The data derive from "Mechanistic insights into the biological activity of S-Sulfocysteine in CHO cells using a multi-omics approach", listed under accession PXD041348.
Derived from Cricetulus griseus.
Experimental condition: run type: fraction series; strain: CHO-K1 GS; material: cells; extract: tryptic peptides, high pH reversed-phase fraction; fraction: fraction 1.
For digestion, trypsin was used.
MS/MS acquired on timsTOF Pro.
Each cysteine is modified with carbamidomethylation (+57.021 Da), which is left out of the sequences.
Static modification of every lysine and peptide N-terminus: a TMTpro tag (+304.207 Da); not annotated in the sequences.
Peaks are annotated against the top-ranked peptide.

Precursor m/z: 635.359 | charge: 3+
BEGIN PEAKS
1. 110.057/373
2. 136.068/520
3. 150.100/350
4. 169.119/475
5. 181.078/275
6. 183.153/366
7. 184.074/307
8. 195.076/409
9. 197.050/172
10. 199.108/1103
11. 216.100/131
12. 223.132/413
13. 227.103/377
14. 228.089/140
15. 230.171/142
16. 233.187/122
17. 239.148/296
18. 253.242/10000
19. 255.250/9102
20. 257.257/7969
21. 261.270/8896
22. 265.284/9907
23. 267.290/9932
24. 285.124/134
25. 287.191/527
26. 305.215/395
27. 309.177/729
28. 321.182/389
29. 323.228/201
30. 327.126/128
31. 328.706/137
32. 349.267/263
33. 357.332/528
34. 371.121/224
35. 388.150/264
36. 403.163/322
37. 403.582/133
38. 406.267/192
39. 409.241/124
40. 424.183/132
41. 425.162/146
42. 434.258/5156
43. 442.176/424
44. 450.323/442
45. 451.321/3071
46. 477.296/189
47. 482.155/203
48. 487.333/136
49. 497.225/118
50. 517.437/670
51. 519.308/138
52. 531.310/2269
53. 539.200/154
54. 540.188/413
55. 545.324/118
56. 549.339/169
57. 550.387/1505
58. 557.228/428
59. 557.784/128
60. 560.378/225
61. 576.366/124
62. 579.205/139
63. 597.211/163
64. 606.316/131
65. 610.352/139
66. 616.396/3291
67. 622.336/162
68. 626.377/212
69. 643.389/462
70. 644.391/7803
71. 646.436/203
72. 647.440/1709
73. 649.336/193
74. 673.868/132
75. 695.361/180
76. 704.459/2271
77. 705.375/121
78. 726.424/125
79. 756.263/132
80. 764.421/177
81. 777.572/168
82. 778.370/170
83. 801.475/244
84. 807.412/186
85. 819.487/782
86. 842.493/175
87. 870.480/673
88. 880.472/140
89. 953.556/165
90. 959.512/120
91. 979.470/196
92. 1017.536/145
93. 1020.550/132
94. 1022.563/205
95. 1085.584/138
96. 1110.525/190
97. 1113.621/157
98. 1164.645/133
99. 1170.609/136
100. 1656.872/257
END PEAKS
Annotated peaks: 451.321 y1 +K | 550.387 y2 +V | 647.440 y3 +P | 704.459 y4 +G | 819.487 y5 +D | 434.258 b1 +E | 531.310 b2 +P | 644.391 b3 +I | 870.480 b5 +PE | 1085.584 b7 +TN | 801.475 y5-H2O | 1017.536 y7-NH3 | 622.336 y9-NH3^2 | 626.377 b3-H2O | 406.267 a1 | 616.396 a3 | 842.493 a5 | 305.215 tag ion
Candidate peptides:
#1 EPIPETNDGPVK | 0.99
Mods: only the fixed ones; Theoretical neutral mass: 1903.0548 Da; Share of listed intensity explained: 29%; Bond coverage: 9 of 11; Precursor neutral mass: 1903.055 Da; Cleavage: one end was not made by the enzyme